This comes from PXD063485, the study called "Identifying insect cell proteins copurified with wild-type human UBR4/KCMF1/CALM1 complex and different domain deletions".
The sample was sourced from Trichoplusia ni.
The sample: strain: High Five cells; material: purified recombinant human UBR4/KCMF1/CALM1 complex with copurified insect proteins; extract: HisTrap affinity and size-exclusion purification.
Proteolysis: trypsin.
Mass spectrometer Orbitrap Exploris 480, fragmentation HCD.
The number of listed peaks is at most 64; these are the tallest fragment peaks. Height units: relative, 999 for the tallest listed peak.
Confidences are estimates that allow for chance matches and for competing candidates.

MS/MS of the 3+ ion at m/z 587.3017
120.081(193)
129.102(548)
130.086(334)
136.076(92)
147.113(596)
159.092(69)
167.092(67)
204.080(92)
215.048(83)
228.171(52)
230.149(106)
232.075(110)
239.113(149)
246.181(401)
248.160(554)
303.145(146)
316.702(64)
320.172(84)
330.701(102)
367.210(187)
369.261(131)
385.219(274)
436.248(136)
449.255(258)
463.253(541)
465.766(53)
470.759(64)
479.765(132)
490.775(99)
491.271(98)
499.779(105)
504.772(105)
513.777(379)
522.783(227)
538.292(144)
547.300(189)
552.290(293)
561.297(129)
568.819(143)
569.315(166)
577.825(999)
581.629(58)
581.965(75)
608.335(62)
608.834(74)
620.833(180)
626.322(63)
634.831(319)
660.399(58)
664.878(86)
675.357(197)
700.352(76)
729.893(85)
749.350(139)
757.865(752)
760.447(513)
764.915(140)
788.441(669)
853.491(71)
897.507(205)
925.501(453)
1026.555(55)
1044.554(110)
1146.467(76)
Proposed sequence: RLVPH[Carbamidomethyl]PNSYFMDVK
Confidence in the match: 0.70
Lower-ranked matches: none close
Observed mass: 1758.883 Da
Fragment ions:
147.113: y1
246.181: y2
369.261: b3
660.399: b5
330.701: b5²⁺
436.248: b7²⁺
479.765: b8²⁺
561.297: b9²⁺
634.831: b10²⁺
700.352: b11²⁺
757.865: b12²⁺
129.102: y1-H2O
130.086: y1-NH3
228.171: y2-H2O
470.759: b8-H2O²⁺
552.290: b9-H2O²⁺
626.322: b10-NH3²⁺
749.350: b12-NH3²⁺
581.629: precursor-NH3³⁺
120.081: imm(F)
136.076: imm(Y)
581.965: precursor-NH3³⁺ M+1